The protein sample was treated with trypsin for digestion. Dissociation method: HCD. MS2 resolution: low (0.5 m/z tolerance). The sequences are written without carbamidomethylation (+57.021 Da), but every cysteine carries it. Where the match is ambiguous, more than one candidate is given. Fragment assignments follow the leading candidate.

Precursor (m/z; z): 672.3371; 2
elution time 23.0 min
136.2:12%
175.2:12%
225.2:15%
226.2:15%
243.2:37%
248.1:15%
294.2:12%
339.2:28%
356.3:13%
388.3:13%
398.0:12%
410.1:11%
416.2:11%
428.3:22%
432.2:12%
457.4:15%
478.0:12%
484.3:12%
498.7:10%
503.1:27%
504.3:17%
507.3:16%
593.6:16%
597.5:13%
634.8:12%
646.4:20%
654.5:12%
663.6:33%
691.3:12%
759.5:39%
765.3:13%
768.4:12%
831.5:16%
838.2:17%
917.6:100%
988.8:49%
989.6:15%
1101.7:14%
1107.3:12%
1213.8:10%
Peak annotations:
175.2 → y1 +R
503.1 → y4 +EQA
759.5 → y6 +QQ
917.6 → y8 +SA
988.8 → y9 +A
1101.7 → y10 +L
243.2 → b2 +QN
356.3 → b3 +L
225.2 → b2-H2O
226.2 → b2-NH3
339.2 → b3-NH3
410.1 → b4-NH3
663.6 → precursor-H2O++
989.6 → y9 isotope
First choice: QNLASAQQEQAR 0.99
PTMs: none; Elemental formula: C53H90N20O21; Mass error: +0.5 ppm; Bonds covered: 6 of 11; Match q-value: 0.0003; Precursor neutral mass: 1342.660 Da